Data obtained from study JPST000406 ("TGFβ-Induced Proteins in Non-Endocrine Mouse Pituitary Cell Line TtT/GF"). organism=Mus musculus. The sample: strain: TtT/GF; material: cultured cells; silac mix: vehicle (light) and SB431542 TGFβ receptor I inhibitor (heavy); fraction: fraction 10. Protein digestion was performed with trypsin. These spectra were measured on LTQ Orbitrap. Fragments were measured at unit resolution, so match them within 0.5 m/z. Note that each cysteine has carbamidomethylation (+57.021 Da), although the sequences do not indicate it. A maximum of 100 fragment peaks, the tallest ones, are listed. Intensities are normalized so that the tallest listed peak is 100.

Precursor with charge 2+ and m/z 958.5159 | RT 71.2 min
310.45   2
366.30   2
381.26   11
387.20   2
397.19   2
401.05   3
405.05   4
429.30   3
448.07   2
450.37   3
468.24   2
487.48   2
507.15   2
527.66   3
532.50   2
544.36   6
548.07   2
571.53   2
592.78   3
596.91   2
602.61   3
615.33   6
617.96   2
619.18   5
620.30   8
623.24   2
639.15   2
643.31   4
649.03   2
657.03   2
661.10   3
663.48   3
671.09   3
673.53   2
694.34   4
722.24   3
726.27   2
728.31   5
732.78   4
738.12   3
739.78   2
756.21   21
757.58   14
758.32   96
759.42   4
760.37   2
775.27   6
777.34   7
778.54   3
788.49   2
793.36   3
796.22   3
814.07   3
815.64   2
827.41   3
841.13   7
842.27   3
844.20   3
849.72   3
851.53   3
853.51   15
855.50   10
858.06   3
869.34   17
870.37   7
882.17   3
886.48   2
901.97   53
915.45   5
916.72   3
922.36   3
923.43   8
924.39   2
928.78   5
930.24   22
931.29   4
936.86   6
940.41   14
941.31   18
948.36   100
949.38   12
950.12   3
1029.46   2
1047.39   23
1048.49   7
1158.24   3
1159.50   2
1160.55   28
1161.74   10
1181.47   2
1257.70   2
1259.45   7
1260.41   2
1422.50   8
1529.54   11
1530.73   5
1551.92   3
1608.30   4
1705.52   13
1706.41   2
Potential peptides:
- LPPGEYVLVPSTFEPHK(+6.02), 0.99
Theoretical neutral mass: 1915.0187 Da | Mass error: -0.7 ppm | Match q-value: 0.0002 | Stretches of unproven order: P3-E5, P10-E14, P15-K17
Peak assignments: y3 387.20 | y8 948.36 | y9 1047.39 | y10 1160.55 | y11 1259.45 | y12 1422.50 | y15 1705.52 | y15^2 853.51 | y16^2 901.97 | b7 756.21 | b8 869.34 | b14 1529.54 | y8-18 930.24 | y9-18 1029.46 | b6-18 639.15 | b7-18 738.12 | a7 728.31 | a9 940.41 | b8 M+1 870.37 | y9 M+1 1048.49 | y10 M+1 1161.74 | y11 M+1 1260.41 | b14 M+1 1530.73 | y15 M+1 1706.41